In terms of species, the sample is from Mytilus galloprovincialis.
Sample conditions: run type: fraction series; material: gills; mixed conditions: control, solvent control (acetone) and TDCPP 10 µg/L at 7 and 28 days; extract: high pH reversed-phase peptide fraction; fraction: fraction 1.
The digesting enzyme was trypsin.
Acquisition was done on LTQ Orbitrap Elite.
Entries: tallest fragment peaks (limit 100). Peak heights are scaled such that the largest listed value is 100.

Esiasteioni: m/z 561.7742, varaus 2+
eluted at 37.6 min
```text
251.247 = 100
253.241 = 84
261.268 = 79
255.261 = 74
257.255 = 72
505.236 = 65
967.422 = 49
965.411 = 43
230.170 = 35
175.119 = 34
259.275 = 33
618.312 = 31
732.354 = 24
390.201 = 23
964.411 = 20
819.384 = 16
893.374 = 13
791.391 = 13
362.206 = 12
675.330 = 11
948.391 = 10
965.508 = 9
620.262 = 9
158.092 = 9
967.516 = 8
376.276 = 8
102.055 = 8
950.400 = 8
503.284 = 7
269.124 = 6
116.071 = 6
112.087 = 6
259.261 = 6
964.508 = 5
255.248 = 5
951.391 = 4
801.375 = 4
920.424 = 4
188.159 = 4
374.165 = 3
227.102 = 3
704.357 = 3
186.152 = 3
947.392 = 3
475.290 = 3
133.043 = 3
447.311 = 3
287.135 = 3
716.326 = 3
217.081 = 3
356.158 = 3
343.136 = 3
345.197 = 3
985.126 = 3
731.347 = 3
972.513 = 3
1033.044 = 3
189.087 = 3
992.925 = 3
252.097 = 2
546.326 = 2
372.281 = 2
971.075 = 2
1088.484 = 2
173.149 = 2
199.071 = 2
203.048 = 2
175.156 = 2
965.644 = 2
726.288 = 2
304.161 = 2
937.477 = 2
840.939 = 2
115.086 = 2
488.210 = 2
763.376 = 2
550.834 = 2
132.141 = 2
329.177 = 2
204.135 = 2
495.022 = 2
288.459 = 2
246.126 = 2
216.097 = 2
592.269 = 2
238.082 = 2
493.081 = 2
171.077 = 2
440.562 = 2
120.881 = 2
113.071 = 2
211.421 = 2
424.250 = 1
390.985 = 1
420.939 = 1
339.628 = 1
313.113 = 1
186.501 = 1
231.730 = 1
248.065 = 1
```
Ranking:
1. [TMT6plex]-C[Carbamidomethyl]LDGGSER | 0.99
PTMs: a TMT 6/10/11-plex tag on the N-terminus and carbamidomethylation on C1 | Chemical formula: C41[13C]4H76N13[15N]O17S | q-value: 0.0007 | Protein: Thioredoxin domain-containing protein 3 (MGAL_10B021546, A0A8B6BDL3) | Taxon: Mytilus galloprovincialis | Observed mass: 1121.534 Da
Fragment matches: imm E = 102.055, imm R-NH3 = 112.087, imm C(cam) = 133.043, y1-NH3 = 158.092, y1 = 175.119, y4-NH3^2+ = 216.097, tag ion = 230.170, y2-NH3 = 287.135, y2 = 304.161, a1 = 362.206, y3-NH3 = 374.165, b1 = 390.201, a2 = 475.290, y5-NH3 = 488.210, b2 = 503.284, y5 = 505.236, b3 = 618.312, y6 = 620.262, b4 = 675.330, a5 = 704.357, y7-NH3 = 716.326, b5 = 732.354, a6 = 791.391, b6-H2O = 801.375, b6 = 819.384